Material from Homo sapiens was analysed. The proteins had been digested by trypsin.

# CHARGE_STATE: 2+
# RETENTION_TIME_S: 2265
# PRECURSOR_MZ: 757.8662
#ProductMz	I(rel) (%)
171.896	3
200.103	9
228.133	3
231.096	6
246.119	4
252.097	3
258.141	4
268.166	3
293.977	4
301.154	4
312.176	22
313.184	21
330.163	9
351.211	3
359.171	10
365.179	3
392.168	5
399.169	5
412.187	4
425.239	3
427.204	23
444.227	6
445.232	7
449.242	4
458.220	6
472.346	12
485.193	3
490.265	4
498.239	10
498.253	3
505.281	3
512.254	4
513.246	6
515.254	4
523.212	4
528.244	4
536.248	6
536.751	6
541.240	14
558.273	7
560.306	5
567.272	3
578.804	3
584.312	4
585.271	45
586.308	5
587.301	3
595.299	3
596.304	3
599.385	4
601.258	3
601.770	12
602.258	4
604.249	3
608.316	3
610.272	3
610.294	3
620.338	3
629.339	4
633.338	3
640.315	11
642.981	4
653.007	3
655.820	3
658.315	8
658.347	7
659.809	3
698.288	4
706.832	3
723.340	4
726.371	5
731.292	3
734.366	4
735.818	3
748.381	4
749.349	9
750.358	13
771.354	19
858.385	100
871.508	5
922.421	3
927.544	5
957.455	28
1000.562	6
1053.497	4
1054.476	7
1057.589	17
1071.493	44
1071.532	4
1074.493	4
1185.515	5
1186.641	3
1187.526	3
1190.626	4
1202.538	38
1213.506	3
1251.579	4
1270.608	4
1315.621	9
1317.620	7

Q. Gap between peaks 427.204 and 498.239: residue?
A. The gap is 71.035, which matches alanine (A), residue mass 71.037.

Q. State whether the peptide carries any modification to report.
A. No, there is none to report.

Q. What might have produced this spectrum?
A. AQIMNVSWSADHR, probability 99%

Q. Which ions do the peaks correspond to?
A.
200.103  b2
312.176  y2
313.184  b3
427.204  y3
444.227  b4
498.239  y4
536.248  y9^2
536.751  y9^2 isotope
541.240  b5-NH3
558.273  b5
567.272  y5-H2O
585.271  y5
601.770  y10^2
640.315  b6-NH3
658.315  y11^2
726.371  b7-H2O
749.349  parent-NH3^2
771.354  y6
858.385  y7
957.455  y8
1053.497  y9-H2O
1054.476  y9-NH3
1071.493  y9
1202.538  y10
1315.621  y11

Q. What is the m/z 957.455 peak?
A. The signal at m/z 957.455 is annotated y8: the last 8 residues (VSWSADHR), charge 1+.

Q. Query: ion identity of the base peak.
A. The peak at m/z 858.385 is y7: the last 7 residues (SWSADHR), charge 1+.

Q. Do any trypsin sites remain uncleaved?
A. Missed cleavages: none.